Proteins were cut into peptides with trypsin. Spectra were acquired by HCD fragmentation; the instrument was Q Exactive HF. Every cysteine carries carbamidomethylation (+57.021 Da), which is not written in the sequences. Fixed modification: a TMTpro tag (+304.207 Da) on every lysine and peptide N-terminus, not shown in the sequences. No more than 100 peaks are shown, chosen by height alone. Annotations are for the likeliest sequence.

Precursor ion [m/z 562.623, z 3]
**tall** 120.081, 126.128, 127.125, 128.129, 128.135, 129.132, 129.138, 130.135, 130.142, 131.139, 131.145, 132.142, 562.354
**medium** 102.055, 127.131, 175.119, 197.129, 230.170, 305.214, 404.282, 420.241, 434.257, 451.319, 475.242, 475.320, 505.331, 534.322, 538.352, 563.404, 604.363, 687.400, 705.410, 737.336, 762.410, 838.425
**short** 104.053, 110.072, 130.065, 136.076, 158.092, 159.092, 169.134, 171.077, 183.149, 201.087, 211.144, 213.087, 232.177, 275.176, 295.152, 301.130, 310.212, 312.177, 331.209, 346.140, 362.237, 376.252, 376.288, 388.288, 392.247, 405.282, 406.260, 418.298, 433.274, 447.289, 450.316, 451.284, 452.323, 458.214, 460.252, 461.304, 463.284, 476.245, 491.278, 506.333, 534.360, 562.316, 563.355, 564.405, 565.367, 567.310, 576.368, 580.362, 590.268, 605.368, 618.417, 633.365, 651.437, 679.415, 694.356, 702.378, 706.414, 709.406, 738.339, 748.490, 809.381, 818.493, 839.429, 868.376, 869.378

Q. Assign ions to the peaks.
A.
y1: 175.119
y2: 312.177
y3: 475.242
y4: 590.268
y5: 737.336
y6: 868.376
b1: 404.282
b2: 475.320
b3: 604.363
b4: 705.410
b5: 818.493
y1-NH3: 158.092
y2-NH3: 295.152
y3-NH3: 458.214
b4-H2O: 687.400
a1: 376.288
a3: 576.368
E immonium: 102.055
M immonium: 104.053
H immonium: 110.072
F immonium: 120.081
Y immonium: 136.076
whole tag: 305.214
reporter: 126.128
reporter: 127.125
reporter: 127.131
reporter: 128.129
reporter: 128.135
reporter: 129.132
reporter: 129.138
reporter: 130.135
reporter: 130.142
reporter: 131.139
reporter: 131.145
reporter: 132.142
b1 13C: 405.282
y3 13C: 476.245
b3 13C: 605.368
b4 13C: 706.414
y5 13C: 738.339
y6 13C: 869.378

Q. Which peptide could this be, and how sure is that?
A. VAETLMFDYHR (90%)

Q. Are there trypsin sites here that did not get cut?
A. None were missed.

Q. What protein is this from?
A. UDP-glucuronic acid decarboxylase 3 (UXS3, Q9FIE8), residues 179 to 189; it is shared, with other genes numbering 4.

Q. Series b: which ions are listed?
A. b1, b2, b3, b4 and b5.

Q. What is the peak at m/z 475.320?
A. The signal at m/z 475.320 corresponds to b2, namely the first 2 residues (VA), charge 1+.